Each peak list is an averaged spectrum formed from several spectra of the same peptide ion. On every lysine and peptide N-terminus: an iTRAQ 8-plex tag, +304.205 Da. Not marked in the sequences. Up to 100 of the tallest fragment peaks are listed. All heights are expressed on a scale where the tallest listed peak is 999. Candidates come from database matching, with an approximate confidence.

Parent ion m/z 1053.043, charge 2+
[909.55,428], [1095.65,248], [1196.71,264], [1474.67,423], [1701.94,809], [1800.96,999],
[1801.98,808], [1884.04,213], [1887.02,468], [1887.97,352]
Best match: VVGAFMEGGSGDENK (confidence 90%)
PTMs: only the fixed ones
Molecular formula: C76[13C]14H145N23[15N]2O30S
Cleavages seen: 4 of 14
Order not shown by the fragments: V2-A4, F5-M6, E7-G8, G9-K15
Ion assignments: 1196.71 (y(9)) | 1474.67 (y(11)) | 1701.94 (y(14)) | 909.55 (b(6)) | 1095.65 (b(8))

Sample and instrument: organism=Arabidopsis thaliana. The fragments were produced by CID. Fragment masses are of low resolution, good to about 0.5 m/z.